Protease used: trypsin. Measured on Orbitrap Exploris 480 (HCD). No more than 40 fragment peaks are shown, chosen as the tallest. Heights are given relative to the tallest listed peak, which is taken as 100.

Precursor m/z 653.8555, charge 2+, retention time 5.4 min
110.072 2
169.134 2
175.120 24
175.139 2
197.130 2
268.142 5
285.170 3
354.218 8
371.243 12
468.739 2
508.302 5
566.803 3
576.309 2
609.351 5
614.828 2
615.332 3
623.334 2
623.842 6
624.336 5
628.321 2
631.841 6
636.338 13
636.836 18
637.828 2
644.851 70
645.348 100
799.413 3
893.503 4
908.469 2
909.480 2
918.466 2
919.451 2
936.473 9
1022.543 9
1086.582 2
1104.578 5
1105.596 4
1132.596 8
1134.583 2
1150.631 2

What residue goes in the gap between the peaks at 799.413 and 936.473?
The two peaks differ by 137.060; this matches histidine (H), residue mass 137.059.

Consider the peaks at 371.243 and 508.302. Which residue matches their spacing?
The spacing comes out at 137.059. That corresponds to histidine (H), residue mass 137.059.

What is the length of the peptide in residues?
11 residues.

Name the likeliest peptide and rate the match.
QREGNITHPVR (confidence 99%)

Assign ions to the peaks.
645.348 [precursor-NH3++], 644.851 [precursor-H2O++], 175.120 [y1], 371.243 [y3], 936.473 [b8], 1022.543 [y9], 354.218 [y3-NH3], 1132.596 [b10], 508.302 [y4], 609.351 [y5], 268.142 [b2-NH3], 893.503 [y8], 285.170 [b2], 566.803 [b10++], 799.413 [b7], 110.072 [imm H], 468.739 [b8++], 197.130 [internal PV], 919.451 [b8-NH3], 169.134 [internal PV-CO], 918.466 [b8-H2O]

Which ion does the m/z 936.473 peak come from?
At m/z 936.473: b8, corresponding to the first 8 residues (QREGNITH), charge 1+.